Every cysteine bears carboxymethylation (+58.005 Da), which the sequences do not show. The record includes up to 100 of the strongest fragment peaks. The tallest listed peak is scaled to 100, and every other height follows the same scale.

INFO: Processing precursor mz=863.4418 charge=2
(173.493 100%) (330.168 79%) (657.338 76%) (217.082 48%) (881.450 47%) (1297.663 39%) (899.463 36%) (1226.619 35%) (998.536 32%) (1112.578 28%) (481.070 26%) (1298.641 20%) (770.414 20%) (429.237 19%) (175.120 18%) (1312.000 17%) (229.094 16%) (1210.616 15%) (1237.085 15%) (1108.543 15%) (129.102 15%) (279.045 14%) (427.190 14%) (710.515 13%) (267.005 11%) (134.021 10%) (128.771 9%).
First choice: SELVANNVT(+27.99)LPAGEQR
How sure: probable
Monoisotopic mass: 1724.8693 Da
Share of listed intensity explained: 63%
Bond coverage: 10 of 15
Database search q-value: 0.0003
Protein: Lamina-associated polypeptide 2, isoform alpha (TMPO, P42166)
Protein positions: 18-33
Protein's organism: Homo sapiens
Observed mass: 1724.869 Da
Residues the ladder does not order: S1-E2, P11-Q15
Peak assignments:
ion	m/z
y1	175.120
y6	657.338
y7	770.414
y8	899.463
y9	998.536
y10	1112.578
y11	1226.619
y12	1297.663
b2	217.082
b3	330.168
b4	429.237
y8-H2O	881.450
internal NN	229.094

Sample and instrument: In terms of species, the sample is from Homo sapiens. The sample: material: immortalized podocytes, streptavidin pulldown; treatment: BioID bait Cdc42; genotype: wild type. Digestion was done with trypsin. Acquisition instrument: Orbitrap Fusion.